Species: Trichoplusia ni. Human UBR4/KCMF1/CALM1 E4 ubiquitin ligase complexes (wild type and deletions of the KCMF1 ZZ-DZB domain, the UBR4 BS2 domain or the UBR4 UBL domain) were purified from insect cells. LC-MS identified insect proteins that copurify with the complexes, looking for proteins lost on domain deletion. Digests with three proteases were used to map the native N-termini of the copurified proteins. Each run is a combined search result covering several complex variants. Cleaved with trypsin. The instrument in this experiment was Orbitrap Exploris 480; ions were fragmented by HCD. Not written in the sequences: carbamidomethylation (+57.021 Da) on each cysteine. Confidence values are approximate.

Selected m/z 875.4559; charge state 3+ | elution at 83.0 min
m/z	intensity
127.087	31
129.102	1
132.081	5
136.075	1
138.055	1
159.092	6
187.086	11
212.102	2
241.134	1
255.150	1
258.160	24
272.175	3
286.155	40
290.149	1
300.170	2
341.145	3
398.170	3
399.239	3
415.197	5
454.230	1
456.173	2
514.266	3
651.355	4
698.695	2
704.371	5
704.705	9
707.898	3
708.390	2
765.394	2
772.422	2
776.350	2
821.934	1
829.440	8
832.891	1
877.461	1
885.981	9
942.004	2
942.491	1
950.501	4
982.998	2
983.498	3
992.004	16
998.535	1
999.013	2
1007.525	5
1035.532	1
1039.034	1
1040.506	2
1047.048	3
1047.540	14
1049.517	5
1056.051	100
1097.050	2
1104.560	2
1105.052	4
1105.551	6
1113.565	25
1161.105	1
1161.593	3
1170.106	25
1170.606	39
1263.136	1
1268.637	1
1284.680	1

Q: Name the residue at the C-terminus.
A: Lysine, written K.

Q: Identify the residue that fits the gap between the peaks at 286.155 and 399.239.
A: Observed 113.084, residue mass 113.084, matched to leucine or isoleucine (L/I).

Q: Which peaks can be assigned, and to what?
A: 651.36 -> y11++ | 707.90 -> y12++ | 772.42 -> y13++ | 829.44 -> y14++ | 885.98 -> y15++ | 950.50 -> y16++ | 1007.53 -> y17++ | 1056.05 -> y18++ | 1113.57 -> y19++ | 1170.11 -> y20++ | 1263.14 -> y21++ | 286.16 -> b2 | 399.24 -> b3 | 514.27 -> b4 | 129.10 -> y1-H2O | 1284.68 -> y11-NH3 | 877.46 -> y15-NH3++ | 999.01 -> y17-NH3++ | 1047.05 -> y18-H2O++ | 1047.54 -> y18-NH3++ | 1104.56 -> y19-H2O++ | 1161.11 -> y20-H2O++ | 258.16 -> a2 | 212.10 -> PN internal | 272.18 -> WL-CO internal | 300.17 -> WL internal | 341.15 -> PNE internal | 415.20 -> WLD internal | 454.23 -> PNEI internal | 456.17 -> DPNE internal | 159.09 -> imm W | 1170.61 -> y20++ iso1

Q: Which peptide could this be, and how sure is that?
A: VWLDPNEINEIANTNSRQNIRK (prob. 99%)

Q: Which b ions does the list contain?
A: b2, b3 and b4.

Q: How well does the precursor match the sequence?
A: The computed m/z is 875.4562; the error is therefore -0.3 ppm.

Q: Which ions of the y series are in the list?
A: y11, y12, y13, y14, y15, y16, y17, y18, y19, y20 and y21.